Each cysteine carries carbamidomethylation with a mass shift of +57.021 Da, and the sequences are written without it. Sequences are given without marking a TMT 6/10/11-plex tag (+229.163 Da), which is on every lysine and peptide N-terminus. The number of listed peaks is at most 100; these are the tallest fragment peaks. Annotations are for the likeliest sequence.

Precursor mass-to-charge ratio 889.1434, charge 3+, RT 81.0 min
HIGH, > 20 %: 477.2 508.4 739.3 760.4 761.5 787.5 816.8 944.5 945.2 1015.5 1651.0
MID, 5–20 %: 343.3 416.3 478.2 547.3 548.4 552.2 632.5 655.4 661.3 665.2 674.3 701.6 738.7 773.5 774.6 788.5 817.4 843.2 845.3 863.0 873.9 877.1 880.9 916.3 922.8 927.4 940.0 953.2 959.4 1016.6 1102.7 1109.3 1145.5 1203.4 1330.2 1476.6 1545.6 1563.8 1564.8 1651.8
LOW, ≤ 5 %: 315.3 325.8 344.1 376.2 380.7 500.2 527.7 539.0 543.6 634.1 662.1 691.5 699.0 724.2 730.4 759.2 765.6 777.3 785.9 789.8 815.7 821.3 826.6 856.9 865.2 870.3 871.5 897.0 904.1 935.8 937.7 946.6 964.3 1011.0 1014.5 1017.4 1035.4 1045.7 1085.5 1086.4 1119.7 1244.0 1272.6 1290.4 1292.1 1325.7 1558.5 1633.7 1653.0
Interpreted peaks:
* 376.2 = y1 +K
* 477.2 = y2 +T
* 760.4 = y5 +PSV
* 416.3 = y6^2 +A
* 1015.5 = y8 +PS
* 508.4 = y8^2
* 1102.7 = y9 +S
* 552.2 = y9^2
* 940.0 = y16^2
* 343.3 = b1 +I
* 674.3 = b4 +PSF
* 787.5 = b5 +L
* 665.2 = b10^2
* 1476.6 = b11 +F
* 739.3 = b11^2
* 1563.8 = b12 +S
* 1651.0 = b13 +S
* 1145.5 = b20^2
* 773.5 = b12-H2O^2
* 816.8 = b13-H2O^2
* 944.5 = b16-H2O^2
* 315.3 = a1
* 478.2 = y2 isotope
* 761.5 = y5 isotope
* 788.5 = b5 isotope
* 1016.6 = y8 isotope
* 1564.8 = b12 isotope
* 1651.8 = b13 isotope
Suggested sequence: IPSFLPNSDEFSSPSAPSVTK
Estimated probability: 0.99
Modified residues: only the fixed ones
Formula: C115[13C]8H191N25[15N]2O38
Backbone bonds with an ion: 11 of 20
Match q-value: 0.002
Taxon: Mus musculus

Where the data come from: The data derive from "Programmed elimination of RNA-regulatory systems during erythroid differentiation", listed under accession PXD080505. The study's record names Homo sapiens and Mus musculus. Experimental condition: material: sorted blood reticulocytes; method: TMT multiplexed, SPS-MS3 with FAIMS; fraction: BPRP fraction 02. The digesting enzyme was trypsin. Method used for fragmentation: CID. Fragment tolerance: 0.5 m/z.